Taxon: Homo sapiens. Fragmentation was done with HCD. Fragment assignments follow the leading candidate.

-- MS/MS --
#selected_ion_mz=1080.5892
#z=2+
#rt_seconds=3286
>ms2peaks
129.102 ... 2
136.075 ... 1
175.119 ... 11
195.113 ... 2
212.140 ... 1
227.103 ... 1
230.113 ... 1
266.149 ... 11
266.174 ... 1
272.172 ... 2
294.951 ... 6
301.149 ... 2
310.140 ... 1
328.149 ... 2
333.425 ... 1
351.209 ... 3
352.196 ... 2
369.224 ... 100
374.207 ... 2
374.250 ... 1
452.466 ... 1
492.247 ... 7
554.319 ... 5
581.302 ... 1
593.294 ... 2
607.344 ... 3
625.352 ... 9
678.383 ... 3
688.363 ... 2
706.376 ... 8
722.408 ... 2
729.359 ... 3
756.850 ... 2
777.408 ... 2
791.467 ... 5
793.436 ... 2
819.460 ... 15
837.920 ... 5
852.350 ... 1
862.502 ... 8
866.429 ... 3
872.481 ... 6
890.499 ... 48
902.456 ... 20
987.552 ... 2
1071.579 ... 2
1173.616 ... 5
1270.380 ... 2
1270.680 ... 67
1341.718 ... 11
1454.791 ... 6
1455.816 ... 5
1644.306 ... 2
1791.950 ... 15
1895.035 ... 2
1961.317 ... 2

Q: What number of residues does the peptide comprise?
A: It contains 21 residues.

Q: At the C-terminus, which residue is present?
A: Arginine [R].

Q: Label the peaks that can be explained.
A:
* 175.119 = y1
* 195.113 = b2
* 227.103 = int. PE
* 266.149 = b3
* 272.172 = y2
* 310.140 = int. PDP
* 328.149 = int. PET
* 352.196 = y3-NH3
* 369.224 = y3
* 492.247 = b5
* 554.319 = int. PETLL
* 581.302 = y5
* 593.294 = b6
* 625.352 = int. PETLLA
* 678.383 = a7
* 688.363 = b7-H2O
* 706.376 = b7
* 791.467 = a8
* 819.460 = b8
* 862.502 = a9
* 866.429 = y8
* 872.481 = b9-H2O
* 890.499 = b9
* 987.552 = b10
* 1071.579 = precursor-H2O^2+
* 1173.616 = y11
* 1270.680 = y12
* 1341.718 = y13
* 1454.791 = y14
* 1791.950 = b18
* 1895.035 = y18

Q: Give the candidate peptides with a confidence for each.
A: PPAPETLLAPPPLPSTPDPPR - 99%

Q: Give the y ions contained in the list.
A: y1, y2, y3, y5, y8, y11, y12, y13, y14 and y18.

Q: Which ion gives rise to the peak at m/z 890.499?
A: You are looking at b9 at m/z 890.499, which corresponds to the first 9 residues (PPAPETLLA), charge 1+.